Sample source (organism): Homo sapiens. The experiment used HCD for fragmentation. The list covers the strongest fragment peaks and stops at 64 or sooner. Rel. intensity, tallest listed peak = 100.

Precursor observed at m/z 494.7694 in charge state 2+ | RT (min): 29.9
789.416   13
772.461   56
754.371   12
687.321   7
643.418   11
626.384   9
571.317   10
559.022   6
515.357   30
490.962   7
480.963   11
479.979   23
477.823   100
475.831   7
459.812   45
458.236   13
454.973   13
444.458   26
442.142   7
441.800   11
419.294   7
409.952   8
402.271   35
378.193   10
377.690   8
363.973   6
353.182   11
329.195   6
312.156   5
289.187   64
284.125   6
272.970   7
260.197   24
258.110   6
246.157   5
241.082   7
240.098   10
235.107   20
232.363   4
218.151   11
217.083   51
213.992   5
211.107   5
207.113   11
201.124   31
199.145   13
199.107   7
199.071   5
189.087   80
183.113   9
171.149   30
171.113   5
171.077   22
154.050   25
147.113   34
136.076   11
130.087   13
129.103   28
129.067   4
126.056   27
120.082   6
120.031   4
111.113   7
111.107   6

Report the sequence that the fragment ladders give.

The precursor is at m/z 494.7694, its charge is 2+, and its neutral mass is 987.524 Da.

For the y series, read from the C-terminus and start from water plus a proton (19.018):
y1 147.113: +128.095 = K
y2 218.151: +71.038 = A
y3 289.187: +71.036 = A
y4 402.271: +113.084 = L/I
y5 515.357: +113.086 = L/I
y6 643.418: +128.061 = Q
y7 772.461: +129.043 = E
Spacing between the final y ion and MH+: 216.07 = tentatively D + T, or E + S, order unknown

Partial sequence: [216.07]EQLLAAK. Read L as L or I.

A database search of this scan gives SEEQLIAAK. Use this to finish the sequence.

216.07 = SE (calculated 216.075)
Peptide mass: 987.524 Da (calculated).

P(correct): 99%
Peak assignments: y1-18 at 129.103 | y1-17 at 130.087 | y1 at 147.113 | a2 at 189.087 | b2-18 at 199.071 | y2-17 at 201.124 | b2 at 217.083 | y2 at 218.151 | y3 at 289.187 | y4 at 402.271 | y5 at 515.357 | y6-17 at 626.384 | y6 at 643.418 | b7-17 at 754.371 | y7 at 772.461